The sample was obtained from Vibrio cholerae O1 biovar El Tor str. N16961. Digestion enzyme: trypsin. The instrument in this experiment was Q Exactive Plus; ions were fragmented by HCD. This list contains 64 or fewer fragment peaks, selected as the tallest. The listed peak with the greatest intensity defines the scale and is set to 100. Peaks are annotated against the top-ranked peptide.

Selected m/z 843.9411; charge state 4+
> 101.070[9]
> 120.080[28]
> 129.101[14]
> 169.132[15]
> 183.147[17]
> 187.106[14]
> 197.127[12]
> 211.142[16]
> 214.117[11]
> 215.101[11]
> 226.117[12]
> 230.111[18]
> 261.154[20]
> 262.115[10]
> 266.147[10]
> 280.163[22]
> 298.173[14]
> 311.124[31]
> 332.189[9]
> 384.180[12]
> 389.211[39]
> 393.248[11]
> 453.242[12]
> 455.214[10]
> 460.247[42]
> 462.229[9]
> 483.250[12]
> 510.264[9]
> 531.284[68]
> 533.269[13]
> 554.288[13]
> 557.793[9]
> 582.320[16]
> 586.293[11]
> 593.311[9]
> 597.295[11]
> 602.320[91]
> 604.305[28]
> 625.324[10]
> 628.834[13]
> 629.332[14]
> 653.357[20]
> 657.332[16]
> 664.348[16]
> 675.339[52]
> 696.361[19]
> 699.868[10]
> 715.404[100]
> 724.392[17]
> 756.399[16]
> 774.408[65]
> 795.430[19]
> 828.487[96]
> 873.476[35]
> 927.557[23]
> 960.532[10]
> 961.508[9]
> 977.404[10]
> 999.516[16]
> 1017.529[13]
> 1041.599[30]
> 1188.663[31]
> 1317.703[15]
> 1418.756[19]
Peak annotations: 261.154 [y2+ +NK]; 332.189 [y3+ +A]; 389.211 [y4+ +G]; 460.247 [y5+ +A]; 531.284 [y6+ +A]; 266.147 [y6++]; 602.320 [y7+ +A]; 715.404 [y8+ +L]; 828.487 [y9+ +I]; 927.557 [y10+ +V]; 1041.599 [y11+ +N]; 1188.663 [y12+ +F]; 1317.703 [y13+ +E]; 1418.756 [y14+ +T]; 462.229 [b5+]; 533.269 [b6+ +A]; 604.305 [b7+ +A]; 675.339 [b8+ +A]; 774.408 [b9+ +V]; 873.476 [b10+ +V]; 1017.529 [b12+ +SG]; 129.101 [y1-H2O+]; 586.293 [b7-H2O+]; 657.332 [b8-H2O+]; 756.399 [b9-H2O+]; 999.516 [b12-H2O+]; 187.106 [VS internal]; 214.117 [NV internal]; 226.117 [GPA internal]; 230.111 [QT internal]; 262.115 [FN internal]; 453.242 [PAAAAA internal]; 101.070 [immonium Q]; 120.080 [immonium F]
Candidate sequences:
#1 FGVSAAAAVVSGPAAAAAVEEQTEFNVILAAAGANK 99%
Explained intensity: 71%; Bonds covered: 20 of 35; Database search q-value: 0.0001; Measured neutral mass: 3371.735 Da